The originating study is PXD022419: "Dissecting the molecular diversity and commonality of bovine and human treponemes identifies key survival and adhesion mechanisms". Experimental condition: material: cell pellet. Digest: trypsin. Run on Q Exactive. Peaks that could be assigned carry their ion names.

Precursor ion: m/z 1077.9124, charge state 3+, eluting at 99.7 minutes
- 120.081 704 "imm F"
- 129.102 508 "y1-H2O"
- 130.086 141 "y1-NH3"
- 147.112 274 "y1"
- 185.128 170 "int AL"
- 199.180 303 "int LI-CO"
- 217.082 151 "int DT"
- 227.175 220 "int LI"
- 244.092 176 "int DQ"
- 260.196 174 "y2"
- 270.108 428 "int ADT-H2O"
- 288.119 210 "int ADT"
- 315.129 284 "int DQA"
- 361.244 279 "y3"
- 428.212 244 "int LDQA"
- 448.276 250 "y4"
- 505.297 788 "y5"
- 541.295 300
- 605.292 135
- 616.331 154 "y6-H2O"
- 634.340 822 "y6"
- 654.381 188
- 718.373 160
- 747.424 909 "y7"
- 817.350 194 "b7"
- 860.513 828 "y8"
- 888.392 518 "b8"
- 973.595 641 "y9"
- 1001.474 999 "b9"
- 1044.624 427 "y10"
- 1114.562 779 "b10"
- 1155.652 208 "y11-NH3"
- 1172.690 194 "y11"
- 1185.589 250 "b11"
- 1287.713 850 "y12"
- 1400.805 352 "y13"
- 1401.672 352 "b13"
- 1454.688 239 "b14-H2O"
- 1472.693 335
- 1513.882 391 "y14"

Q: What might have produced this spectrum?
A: LKDTDDEALIADTAFVLLDQALLLEGSTLK
Confidence: 99%